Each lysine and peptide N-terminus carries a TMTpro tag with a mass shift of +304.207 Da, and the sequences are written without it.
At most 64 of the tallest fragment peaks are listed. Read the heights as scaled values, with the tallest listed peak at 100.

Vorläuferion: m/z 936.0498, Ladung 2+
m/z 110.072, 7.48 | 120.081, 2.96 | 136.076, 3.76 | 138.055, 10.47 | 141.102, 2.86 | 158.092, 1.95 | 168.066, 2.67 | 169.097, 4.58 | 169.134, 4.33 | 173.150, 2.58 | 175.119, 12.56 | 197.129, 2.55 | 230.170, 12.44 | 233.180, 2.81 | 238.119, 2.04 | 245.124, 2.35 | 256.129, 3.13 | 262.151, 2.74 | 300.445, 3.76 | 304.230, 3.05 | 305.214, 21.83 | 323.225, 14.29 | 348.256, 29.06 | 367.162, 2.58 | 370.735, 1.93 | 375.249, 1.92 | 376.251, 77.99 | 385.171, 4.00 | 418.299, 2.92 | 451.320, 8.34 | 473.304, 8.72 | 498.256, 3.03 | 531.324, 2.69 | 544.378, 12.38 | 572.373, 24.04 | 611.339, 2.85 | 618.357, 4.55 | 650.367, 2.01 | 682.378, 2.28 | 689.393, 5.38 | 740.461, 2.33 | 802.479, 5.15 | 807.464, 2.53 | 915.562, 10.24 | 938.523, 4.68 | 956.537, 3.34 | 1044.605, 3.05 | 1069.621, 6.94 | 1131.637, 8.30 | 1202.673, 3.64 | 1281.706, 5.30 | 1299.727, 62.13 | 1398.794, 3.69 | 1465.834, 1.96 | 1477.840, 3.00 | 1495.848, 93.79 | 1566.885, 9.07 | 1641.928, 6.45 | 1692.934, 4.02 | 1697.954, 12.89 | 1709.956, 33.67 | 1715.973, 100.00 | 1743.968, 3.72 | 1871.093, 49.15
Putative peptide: APVPASELLASGVLSR [almost certain, 99%]
Modifications: only the fixed ones; Elemental formula: C77[13C]7H144N20[15N]2O25; Theoretical neutral mass: 1870.0849 Da; Precursor mass error: +0.1 ppm; From protein: Plectin (PLEC, Q15149); Neutral mass: 1870.085 Da; Order not fixed by the main ion series: G12-L14
Labelled peaks: 141.10 int. PA-CO, 158.09 y1-NH3, 169.10 int. PA, 169.13 int. PV-CO, 175.12 y1, 197.13 int. PV, 238.12 int. PAS-H2O, 245.12 y2-NH3, 256.13 int. PAS, 262.15 y2, 305.21 cleaved tag, 348.26 a1, 376.25 b1, 385.17 int. PASE, 473.30 b2, 498.26 int. PASEL, 531.32 y5, 544.38 a3, 572.37 b3, 611.34 int. PASELL, 618.36 y6, 650.37 y13²⁺, 689.39 y7, 740.46 b5, 802.48 y8, 915.56 y9, 938.52 b7-H2O, 956.54 b7, 1044.61 y10, 1069.62 b8, 1131.64 y11, 1202.67 y12, 1281.71 y13-H2O, 1299.73 y13, 1398.79 y14, 1477.84 y15-H2O, 1495.85 y15, 1871.09 prec

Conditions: The sample under study is from Homo sapiens. The study looks for molecular signatures of myocardial recovery after left ventricular assist device (LVAD) support in heart failure. Paired pre- and post-LVAD left ventricular samples from responders and non-responders, plus non-failing control hearts, were profiled by TMTpro quantitative proteomics and phosphoproteomics. Sample details: material: left ventricular myocardium. Peptides were generated by digestion with trypsin. The peptides were measured on Q Exactive HF-X. Charge deconvolution was applied to those fragments whose charge was readable.